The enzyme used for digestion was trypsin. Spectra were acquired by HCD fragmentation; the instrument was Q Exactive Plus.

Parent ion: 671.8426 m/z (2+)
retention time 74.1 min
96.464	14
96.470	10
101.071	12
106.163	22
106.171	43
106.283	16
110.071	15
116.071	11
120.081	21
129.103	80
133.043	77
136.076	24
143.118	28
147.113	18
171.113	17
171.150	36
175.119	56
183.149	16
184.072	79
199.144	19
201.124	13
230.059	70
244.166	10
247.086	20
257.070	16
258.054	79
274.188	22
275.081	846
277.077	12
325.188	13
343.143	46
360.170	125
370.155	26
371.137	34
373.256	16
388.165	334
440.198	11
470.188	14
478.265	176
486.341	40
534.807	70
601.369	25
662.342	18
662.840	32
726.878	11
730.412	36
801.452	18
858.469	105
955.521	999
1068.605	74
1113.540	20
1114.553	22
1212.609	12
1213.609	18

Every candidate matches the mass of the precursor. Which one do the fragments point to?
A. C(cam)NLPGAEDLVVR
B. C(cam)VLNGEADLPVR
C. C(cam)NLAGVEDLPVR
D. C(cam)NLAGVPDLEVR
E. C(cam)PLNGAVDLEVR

Best fit: A

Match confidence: 99%
Annotation: 175.119 = y1; 274.188 = y2; 373.256 = y3; 486.341 = y4; 601.369 = y5; 730.412 = y6; 801.452 = y7; 858.469 = y8; 955.521 = y9; 478.265 = y9 2+; 1068.605 = y10; 534.807 = y10 2+; 275.081 = b2; 388.165 = b3; 257.070 = b2-H2O; 258.054 = b2-NH3; 370.155 = b3-H2O; 371.137 = b3-NH3; 133.043 = a1; 247.086 = a2; 360.170 = a3; 662.840 = prec-H2O 2+; 171.150 = internal VV-CO; 199.144 = internal VV; 325.188 = internal NLP; 470.188 = internal PGAED